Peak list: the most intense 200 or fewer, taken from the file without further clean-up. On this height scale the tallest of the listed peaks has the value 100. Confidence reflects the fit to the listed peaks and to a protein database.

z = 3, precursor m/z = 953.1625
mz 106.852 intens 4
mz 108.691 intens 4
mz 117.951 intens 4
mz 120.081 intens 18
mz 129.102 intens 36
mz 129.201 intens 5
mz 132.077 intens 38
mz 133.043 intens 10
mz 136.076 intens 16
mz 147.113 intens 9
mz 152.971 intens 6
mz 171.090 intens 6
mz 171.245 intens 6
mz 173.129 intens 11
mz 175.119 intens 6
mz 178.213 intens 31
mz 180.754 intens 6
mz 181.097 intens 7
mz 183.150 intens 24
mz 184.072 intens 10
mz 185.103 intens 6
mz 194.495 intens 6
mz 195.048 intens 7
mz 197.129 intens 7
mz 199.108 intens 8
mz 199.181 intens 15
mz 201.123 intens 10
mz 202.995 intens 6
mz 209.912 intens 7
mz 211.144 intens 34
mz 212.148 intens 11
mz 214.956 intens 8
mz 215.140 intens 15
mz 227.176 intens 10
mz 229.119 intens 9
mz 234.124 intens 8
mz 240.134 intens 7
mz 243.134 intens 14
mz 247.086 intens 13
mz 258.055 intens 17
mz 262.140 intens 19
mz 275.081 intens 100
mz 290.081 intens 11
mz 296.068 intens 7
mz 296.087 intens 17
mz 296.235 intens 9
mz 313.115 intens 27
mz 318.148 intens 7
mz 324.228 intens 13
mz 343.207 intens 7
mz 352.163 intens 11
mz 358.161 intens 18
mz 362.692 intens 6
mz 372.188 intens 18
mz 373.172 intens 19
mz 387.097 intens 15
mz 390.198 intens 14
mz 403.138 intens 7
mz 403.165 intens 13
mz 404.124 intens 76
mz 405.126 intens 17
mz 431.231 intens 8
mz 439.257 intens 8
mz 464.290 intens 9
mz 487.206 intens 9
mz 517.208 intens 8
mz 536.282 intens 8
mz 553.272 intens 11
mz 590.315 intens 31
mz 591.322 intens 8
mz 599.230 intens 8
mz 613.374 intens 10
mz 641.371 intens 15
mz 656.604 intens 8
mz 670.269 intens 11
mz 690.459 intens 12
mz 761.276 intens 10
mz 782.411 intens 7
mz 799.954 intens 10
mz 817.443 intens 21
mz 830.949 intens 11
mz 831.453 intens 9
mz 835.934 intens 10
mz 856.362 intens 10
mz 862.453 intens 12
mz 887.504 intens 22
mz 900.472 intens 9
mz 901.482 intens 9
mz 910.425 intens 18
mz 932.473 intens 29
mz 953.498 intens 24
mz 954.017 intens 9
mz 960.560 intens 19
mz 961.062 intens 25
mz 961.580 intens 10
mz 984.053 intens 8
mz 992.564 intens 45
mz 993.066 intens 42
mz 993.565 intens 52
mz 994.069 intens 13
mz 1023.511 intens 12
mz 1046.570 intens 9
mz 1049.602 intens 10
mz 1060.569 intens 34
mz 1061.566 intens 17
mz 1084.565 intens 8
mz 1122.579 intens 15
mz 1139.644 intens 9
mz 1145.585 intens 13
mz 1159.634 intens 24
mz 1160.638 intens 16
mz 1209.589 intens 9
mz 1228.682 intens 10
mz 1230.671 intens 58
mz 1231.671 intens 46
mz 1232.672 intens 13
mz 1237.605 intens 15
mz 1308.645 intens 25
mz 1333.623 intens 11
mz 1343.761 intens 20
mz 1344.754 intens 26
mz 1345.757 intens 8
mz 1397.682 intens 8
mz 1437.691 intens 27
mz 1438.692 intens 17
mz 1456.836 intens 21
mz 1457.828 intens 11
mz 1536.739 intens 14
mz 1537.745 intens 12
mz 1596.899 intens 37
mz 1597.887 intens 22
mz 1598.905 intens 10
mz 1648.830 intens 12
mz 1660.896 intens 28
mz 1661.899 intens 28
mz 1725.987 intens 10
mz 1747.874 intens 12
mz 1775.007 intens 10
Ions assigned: 275.081 = b2, 404.124 = b3, 1230.671 = y11, 993.565 = y18²⁺ 2nd isotope, 1231.671 = y11 isotope, 992.564 = y18²⁺, 993.066 = y18²⁺ isotope, 1596.899 = y15-CH4SO, 129.102 = y1-H2O, 211.144 = int. LP, 1060.569 = y9, 590.315 = y5, 932.473 = y8, 1661.899 = y15 isotope, 1660.896 = y15, 1344.754 = y12 isotope, 961.062 = y18-CH4SO²⁺ isotope, 1159.634 = y10, 183.150 = int. LP-CO, 1597.887 = y15-CH4SO isotope, 1456.836 = y13, 817.443 = y7, 1343.761 = y12, 960.560 = y18-CH4SO²⁺, 262.140 = y2, 373.172 = y3-NH3, 372.188 = y3-H2O, 358.161 = int. LED, 1061.566 = y9 isotope, 258.055 = b2-NH3, 405.126 = b3 isotope, 1160.638 = y10 isotope, 387.097 = b3-NH3, 199.181 = int. LI-CO, 641.371 = int. PLIGM[+15.9949]L, 215.140 = int. EL-CO, 390.198 = y3, 243.134 = int. EL, 247.086 = a2, 1232.672 = y11 2nd isotope, 324.228 = int. LPL, 403.165 = int. C[+57.0215]EL, 994.069 = y18²⁺ 3rd isotope, 290.081 = int. C[+57.0215]E, 830.949 = y15²⁺, 212.148 = int. LP isotope, 173.129 = int. IS-CO, 1457.828 = y13 isotope, 961.580 = y18-CH4SO²⁺ 2nd isotope, 201.123 = int. IS, 133.043 = C(cam) immonium, 761.276 = b6, 1598.905 = y15-CH4SO 2nd isotope, 227.176 = int. LI, 487.206 = int. ELED, 229.119 = int. DL, 147.113 = y1, 831.453 = y15²⁺ isotope, 1345.757 = y12 2nd isotope, 431.231 = int. LIGM[+15.9949], 591.322 = y5 isotope, 439.257 = int. DLPL, 517.208 = b4, 984.053 = y18-NH3²⁺, 318.148 = int. IGM[+15.9949]
Assignment: NC[+57.0215]ELEDLPLIGM[+15.9949]LIAVKDNISIQDK (99%)
Chemical formula: C123H209N31O42S2; Error: +1.5 ppm; Bond coverage: 17 of 24; Neutral mass: 2856.466 Da

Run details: Sample from Borreliella burgdorferi. The sample: run type: fraction series; strain: B31-5A4; extract: total proteome, high pH reversed-phase fractionation; fraction: fraction 10.